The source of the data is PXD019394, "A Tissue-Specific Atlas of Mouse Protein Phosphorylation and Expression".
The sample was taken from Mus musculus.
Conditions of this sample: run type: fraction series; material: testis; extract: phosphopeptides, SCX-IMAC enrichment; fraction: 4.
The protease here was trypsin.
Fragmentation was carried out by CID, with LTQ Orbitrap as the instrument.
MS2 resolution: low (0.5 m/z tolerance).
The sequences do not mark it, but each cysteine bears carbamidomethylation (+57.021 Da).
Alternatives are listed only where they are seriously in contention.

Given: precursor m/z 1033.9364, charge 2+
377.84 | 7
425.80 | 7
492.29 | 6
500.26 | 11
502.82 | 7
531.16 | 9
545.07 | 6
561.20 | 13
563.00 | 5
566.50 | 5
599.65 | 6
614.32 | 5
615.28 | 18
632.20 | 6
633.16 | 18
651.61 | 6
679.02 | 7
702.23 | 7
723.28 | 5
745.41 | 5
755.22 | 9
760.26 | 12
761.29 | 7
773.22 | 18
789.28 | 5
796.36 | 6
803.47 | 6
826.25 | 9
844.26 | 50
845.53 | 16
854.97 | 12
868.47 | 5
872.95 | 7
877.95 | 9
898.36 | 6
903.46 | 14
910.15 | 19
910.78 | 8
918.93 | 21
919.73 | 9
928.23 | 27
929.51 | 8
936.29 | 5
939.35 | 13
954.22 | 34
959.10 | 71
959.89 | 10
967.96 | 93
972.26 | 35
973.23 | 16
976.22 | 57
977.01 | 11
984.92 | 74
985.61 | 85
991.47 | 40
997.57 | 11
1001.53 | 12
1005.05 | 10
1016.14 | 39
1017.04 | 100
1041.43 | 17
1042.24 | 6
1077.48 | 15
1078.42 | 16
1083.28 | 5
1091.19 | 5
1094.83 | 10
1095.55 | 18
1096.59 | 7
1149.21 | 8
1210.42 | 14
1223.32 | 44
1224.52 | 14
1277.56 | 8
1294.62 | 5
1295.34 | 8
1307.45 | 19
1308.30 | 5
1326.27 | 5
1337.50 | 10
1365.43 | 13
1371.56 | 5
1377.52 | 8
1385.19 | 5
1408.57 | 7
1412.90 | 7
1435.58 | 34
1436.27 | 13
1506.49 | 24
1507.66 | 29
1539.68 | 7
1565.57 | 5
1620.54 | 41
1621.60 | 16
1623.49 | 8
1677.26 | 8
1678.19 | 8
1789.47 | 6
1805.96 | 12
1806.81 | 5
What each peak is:
545.07,a6
561.20,y5
632.20,y6
702.23,b7
755.22,b8-H2O
760.26,y7
761.29,y7 isotope
773.22,b8
826.25,b9-H2O
844.26,b9
898.36,y18++
903.46,b19++
918.93,b20-H3PO4++
928.23,y9
954.22,b11-H2O
967.96,b20++
972.26,b11
973.23,b11 isotope
984.92,precursor-H3PO4++
1041.43,b12-H3PO4
1042.24,b12-H3PO4 isotope
1223.32,y12
1224.52,y12 isotope
1307.45,b14
1308.30,b14 isotope
1337.50,b15-H3PO4
1365.43,y14
1408.57,b16-H3PO4
1435.58,b15
1506.49,b16
1620.54,b17
1621.60,b17 isotope
1623.49,y16
Rank 1: GDVTAEEAAGAS(ph)PAKANGQEN
Confidence in the match: 0.99
Other possibilities: -
Mods: phosphorylation on S12
Chemical formula: C79H128N25O38P
Calculated mass: 2065.8590 Da
Mass error: -0.4 ppm
Intensity explained: 43%
Organism: Mus musculus
Neutral mass: 2065.858 Da
Stretches of unproven order: G1-V3, T4-A5, G10-A11, P13-A14, G18-Q19